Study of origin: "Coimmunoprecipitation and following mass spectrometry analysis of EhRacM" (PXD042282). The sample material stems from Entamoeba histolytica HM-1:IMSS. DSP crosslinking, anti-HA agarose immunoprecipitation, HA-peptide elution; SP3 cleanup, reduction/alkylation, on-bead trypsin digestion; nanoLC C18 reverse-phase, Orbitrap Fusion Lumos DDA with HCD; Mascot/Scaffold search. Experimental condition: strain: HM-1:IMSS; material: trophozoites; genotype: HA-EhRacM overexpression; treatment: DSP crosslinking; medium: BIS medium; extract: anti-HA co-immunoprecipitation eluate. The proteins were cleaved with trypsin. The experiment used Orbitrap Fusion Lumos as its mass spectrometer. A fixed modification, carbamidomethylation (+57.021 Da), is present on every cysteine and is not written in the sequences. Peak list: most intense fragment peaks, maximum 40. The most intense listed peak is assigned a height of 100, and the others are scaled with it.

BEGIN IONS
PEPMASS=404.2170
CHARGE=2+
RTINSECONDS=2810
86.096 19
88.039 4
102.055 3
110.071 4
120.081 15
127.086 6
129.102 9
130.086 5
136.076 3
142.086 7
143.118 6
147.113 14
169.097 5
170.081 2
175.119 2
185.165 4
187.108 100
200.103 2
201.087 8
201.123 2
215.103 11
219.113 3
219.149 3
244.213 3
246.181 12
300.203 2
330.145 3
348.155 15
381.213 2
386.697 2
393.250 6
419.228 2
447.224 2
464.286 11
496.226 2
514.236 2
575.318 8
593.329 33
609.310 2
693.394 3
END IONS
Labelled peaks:
147.11  y1 +K
246.18  y2 +V
393.25  y3 +F
464.29  y4 +A
593.33  y5 +E
215.10  b2 +DV
129.10  y1-H2O
130.09  y1-NH3
575.32  y5-H2O
88.04  a1
187.11  a2
201.09  internal EA
219.11  internal AF
330.15  internal EAF-H2O
348.16  internal EAF
447.22  internal VEAF
102.06  imm. E
120.08  imm. F
Top candidate: DVEAFVK, firm
Modified residues: none | Molecular formula: C37H58N8O12 | Precursor mass error: +2.5 ppm | Intensity explained: 76% | Cleavages seen: 5 of 6 | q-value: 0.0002 | Taxon: Entamoeba histolytica | Stretches of unproven order: D1-V2